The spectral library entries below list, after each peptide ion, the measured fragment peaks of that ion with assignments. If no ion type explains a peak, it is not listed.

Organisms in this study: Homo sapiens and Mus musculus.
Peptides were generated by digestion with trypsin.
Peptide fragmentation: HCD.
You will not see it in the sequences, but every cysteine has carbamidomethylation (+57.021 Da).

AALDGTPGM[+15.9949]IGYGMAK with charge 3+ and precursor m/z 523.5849
115.086 0.49 (a(2)) | 129.103 0.52 (y(1)-18) | 130.086 0.39 (y(1)-17) | 136.076 0.28 (Y immonium) | 143.081 0.47 (b(2)) | 147.113 0.58 (y(1)) | 201.124 0.39 (y(2)-17) | 218.150 0.29 (y(2))
302.115 0.14 (internal PGM[+15.9949]) | 406.210 0.25 (y(4)) | 488.749 0.39 (y(10)-64^2+) | 520.750 0.52 (y(10)^2+) | 569.277 0.23 (y(5)) | 626.294 1.00 (y(6)) | 665.322 0.13 (b(8)-18) | 683.336 0.16 (b(8))
739.379 0.67 (y(7)) | 830.370 0.14 (b(9)) | 976.484 0.27 (y(10)-64) | 1040.484 0.39 (y(10))
Estimated confidence: firm, 99%

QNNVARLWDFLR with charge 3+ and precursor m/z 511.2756
112.087 0.16 (R-17 immonium) | 120.081 0.26 (F immonium) | 158.093 0.09 (y(1)-17) | 159.091 0.31 (W immonium) | 175.119 1.00 (y(1)) | 225.099 0.12 (b(2)-18) | 226.083 0.24 (b(2)-17) | 243.110 0.14 (b(2))
340.125 0.26 (b(3)-17) | 435.280 0.42 (y(3)) | 503.284 0.13 (y(7)^2+) | 505.272 0.89 (precursor-18^3+) | 538.802 0.86 (y(8)^2+) | 540.273 0.18 (b(9)-18^2+) | 550.294 0.37 (y(4)) | 588.336 0.37 (y(9)^2+)
636.846 0.12 (y(10)-17^2+) | 645.362 0.34 (y(10)^2+) | 702.382 0.25 (y(11)^2+) | 702.883 0.30 (y(11)^2+ isotope) | 736.376 0.16 (y(5)) | 849.453 0.13 (y(6))
Estimated confidence: firm, 99%

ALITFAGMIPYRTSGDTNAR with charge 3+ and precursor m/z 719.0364
120.081 0.28 (F immonium) | 136.076 0.08 (Y immonium) | 157.133 0.21 (a(2)) | 175.119 0.08 (y(1)) | 185.128 0.22 (b(2)) | 298.212 0.05 (b(3)) | 461.246 0.14 (y(4)) | 610.784 0.03 (y(11)-17^2+)
619.299 0.17 (y(11)^2+) | 675.846 0.06 (y(12)^2+) | 702.310 0.05 (y(7)-18) | 741.358 0.09 (y(13)^2+) | 769.872 0.60 (y(14)^2+) | 805.390 0.67 (y(15)^2+) | 878.926 0.61 (y(16)^2+) | 920.443 0.08 (y(17)-18^2+)
929.448 1.00 (y(17)^2+) | 985.990 0.32 (y(18)^2+) | 1220.560 0.10 (y(11)-17)
Estimated confidence: firm, 99%

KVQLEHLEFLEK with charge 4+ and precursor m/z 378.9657
110.071 0.48 (H immonium) | 120.081 1.00 (F immonium) | 129.102 0.74 (y(1)-18) | 130.066 0.06 (y(2)-17^2+) | 130.086 0.32 (y(1)-17) | 147.113 0.40 (y(1)) | 258.144 0.32 (y(2)-18) | 276.156 0.10 (y(2))
359.700 0.08 (b(6)-17^2+) | 368.209 0.06 (b(6)^2+) | 389.241 0.07 (y(3)) | 424.753 0.09 (b(7)^2+) | 480.762 0.14 (b(8)-17^2+) | 489.276 0.12 (b(8)^2+) | 735.415 0.13 (b(6))
Estimated confidence: firm, 99%